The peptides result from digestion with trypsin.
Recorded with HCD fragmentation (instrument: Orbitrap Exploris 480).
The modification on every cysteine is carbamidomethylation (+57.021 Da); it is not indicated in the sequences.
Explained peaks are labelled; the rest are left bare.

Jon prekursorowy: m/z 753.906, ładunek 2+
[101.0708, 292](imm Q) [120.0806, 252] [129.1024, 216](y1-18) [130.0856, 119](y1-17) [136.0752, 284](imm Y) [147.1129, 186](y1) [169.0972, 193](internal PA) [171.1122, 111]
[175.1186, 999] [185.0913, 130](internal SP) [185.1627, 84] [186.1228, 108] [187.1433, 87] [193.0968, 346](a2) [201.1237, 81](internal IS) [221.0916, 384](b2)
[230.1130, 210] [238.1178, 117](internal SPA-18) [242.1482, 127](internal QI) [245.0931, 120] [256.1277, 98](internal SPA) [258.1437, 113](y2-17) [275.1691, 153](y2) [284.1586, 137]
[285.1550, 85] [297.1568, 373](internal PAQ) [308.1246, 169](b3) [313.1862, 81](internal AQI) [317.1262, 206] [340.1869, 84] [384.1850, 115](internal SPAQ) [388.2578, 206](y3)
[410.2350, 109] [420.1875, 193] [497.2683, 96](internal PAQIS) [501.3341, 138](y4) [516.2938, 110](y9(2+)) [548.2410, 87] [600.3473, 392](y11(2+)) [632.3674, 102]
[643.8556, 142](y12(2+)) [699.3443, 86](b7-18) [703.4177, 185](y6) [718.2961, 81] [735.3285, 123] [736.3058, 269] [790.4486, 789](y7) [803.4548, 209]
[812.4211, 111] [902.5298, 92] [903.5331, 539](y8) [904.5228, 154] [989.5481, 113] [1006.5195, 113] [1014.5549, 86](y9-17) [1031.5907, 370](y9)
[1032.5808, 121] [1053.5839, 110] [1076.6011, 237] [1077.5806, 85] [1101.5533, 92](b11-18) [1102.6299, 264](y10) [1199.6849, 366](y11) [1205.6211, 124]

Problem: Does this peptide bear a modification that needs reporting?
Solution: No reportable modification.

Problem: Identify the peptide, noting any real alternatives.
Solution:
* GYSPAQISAMILQK [0.99]

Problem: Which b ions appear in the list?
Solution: b2 and b3.